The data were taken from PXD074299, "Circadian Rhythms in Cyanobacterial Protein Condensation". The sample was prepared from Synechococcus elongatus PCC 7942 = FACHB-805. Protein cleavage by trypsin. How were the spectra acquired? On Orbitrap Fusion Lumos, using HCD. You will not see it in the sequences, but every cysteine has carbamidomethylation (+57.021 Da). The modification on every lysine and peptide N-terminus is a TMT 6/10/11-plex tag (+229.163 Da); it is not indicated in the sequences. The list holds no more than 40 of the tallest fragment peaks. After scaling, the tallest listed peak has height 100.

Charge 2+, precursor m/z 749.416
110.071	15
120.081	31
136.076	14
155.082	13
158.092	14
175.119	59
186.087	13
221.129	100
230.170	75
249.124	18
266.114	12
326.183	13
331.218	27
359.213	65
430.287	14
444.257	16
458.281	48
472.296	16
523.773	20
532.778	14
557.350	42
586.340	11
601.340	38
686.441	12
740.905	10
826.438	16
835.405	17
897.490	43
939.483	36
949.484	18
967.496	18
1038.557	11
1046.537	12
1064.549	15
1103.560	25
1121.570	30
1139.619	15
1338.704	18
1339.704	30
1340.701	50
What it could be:
#1 ELEPQIQQQR: 0.99
PTMs: only the fixed ones
From protein: Exonuclease RecJ (Synpcc7942_0517, Q31QX0)
Location: 352-361
Protein's organism: Synechococcus elongatus
Interpreted peaks: 158.09 is y1-NH3, 175.12 is y1, 230.17 is cleaved tag, 331.22 is a1, 359.21 is b1, 472.30 is b2, 601.34 is b3, 740.91 is prec-NH3²⁺, 897.49 is y7, 1139.62 is y9